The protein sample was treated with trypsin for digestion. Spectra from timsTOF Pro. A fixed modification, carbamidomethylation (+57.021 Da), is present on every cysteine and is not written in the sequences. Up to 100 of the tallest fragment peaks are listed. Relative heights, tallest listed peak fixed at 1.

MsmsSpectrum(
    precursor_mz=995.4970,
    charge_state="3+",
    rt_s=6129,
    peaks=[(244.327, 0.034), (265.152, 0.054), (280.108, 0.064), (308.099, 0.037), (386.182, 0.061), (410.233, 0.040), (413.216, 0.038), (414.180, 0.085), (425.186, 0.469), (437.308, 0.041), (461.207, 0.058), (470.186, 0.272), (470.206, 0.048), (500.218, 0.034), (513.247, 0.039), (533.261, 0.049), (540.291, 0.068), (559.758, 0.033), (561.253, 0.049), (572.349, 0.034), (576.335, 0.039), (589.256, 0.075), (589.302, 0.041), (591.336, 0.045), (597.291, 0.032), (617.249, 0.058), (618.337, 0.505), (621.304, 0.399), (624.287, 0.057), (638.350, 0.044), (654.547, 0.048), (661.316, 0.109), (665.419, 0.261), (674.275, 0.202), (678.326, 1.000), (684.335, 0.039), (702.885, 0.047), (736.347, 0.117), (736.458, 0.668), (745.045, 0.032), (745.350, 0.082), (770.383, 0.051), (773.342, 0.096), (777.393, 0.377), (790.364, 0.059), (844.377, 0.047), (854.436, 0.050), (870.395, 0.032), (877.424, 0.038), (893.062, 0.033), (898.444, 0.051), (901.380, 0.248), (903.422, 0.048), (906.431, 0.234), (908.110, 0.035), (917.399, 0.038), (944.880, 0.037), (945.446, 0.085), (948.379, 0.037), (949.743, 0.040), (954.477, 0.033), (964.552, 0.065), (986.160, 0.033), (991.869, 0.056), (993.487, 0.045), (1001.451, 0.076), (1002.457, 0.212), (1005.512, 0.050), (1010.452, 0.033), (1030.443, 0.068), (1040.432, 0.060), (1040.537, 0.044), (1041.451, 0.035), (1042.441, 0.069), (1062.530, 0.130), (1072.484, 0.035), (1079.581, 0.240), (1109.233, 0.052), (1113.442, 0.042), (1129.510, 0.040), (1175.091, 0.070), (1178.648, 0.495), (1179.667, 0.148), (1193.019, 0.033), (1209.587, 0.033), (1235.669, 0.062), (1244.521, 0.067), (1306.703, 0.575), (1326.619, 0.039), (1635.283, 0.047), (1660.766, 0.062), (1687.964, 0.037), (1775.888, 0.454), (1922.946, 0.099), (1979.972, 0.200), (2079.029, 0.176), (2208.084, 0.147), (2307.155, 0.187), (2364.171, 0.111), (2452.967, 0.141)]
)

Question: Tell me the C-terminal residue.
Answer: Valine (V)

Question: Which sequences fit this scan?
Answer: LPIIDIAPMDVGAPDQEFGVEVGPVCFV
Posterior probability: 99%
Could also be: none in contention

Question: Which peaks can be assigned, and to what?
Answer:
265.152: y2
414.180: internal GPVC
425.186: y3
437.308: b4
470.186: internal PDQE
500.218: internal PMDVG
621.304: y5
665.419: b6
674.275: internal PDQEFG
678.326: y6
736.458: b7
777.393: y7
906.431: y8
964.552: b9
1005.512: y9
1062.530: y10
1079.581: b10
1178.648: b11
1209.587: y11
1235.669: b12
1306.703: b13
1660.766: y15-H2O
1775.888: b17
1922.946: b18
1979.972: b19
2079.029: b20
2208.084: b21
2307.155: b22
2364.171: b23